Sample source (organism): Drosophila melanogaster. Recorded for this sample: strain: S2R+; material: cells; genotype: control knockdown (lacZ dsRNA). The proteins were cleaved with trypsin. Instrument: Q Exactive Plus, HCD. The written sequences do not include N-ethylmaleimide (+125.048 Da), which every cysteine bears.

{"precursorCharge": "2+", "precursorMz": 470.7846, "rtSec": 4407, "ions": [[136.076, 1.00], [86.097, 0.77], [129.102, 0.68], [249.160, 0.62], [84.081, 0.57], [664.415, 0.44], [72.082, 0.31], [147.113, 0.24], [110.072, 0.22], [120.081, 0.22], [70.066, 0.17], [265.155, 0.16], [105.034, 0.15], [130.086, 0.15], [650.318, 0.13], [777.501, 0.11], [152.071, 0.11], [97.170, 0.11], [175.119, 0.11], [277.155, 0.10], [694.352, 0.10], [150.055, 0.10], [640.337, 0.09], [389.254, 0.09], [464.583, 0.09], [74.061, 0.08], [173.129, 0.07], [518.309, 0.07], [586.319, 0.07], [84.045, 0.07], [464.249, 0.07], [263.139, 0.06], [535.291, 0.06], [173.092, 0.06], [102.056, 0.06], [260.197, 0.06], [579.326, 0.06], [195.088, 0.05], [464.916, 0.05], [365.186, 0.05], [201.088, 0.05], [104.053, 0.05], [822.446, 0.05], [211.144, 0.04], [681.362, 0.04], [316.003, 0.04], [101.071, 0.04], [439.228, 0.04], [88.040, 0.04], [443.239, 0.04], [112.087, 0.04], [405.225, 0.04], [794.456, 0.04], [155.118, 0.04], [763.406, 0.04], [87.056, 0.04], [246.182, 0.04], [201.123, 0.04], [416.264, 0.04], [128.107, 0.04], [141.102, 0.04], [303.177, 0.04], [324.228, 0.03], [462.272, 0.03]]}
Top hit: YLGHPLLK
Assignment confidence: 0.90
PTMs: none | Formula: C46H73N11O10 | Precursor error: +0.5 ppm | Explained intensity: 62% | Cleavages seen: 4 of 7 | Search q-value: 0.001 | Neutral mass: 939.555 Da | Stretches of unproven order: G3-L6
Identified fragments: imm(Y) = 136.076; imm(L/I) = 86.097; y1-H2O = 129.102; a2 = 249.160; imm(K-NH3) = 84.081; y6 = 664.415; y1 = 147.113; imm(H) = 110.072; imm(P) = 70.066; y1-NH3 = 130.086; y7 = 777.501; b2 = 277.155; y7++ = 389.254; y2 = 260.197; internal GH = 195.088; internal PL = 211.144; internal LGHP = 405.225; b7 = 794.456; internal PLL = 324.228; parent-NH3++ = 462.272